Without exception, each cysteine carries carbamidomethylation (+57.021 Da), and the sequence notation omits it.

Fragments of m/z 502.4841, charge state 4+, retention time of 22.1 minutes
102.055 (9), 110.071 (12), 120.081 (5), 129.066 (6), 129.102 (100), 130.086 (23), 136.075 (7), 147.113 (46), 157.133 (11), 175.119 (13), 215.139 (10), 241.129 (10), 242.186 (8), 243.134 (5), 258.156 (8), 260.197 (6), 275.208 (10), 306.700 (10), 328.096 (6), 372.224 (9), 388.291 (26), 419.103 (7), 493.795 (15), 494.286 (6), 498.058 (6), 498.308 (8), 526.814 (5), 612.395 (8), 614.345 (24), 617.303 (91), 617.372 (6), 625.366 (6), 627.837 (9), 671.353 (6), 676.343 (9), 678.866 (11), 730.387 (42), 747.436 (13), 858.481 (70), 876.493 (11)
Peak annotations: a1 at 102.055, H immonium at 110.071, y1-H2O at 129.102, y1-NH3 at 130.086, y1 at 147.113, b3-H2O at 419.103, y5 at 625.366, y11^2+ at 627.837, y12^2+ at 671.353
Sequence: ECM(ox)AGTSGSEEVKVLEHK (prob. 60%)

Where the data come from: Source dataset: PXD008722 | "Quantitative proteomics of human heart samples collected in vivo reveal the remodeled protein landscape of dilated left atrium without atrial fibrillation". The biological material was derived from Homo sapiens. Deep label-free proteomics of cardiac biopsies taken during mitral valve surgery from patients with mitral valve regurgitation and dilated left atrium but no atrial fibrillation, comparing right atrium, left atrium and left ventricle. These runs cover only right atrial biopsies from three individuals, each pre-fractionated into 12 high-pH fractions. Experimental condition: material: right atrium biopsy; clinical group: mitral valve regurgitation; fraction: 3. Digestion protease: trypsin. The instrument was Q Exactive, and the fragmentation method was HCD.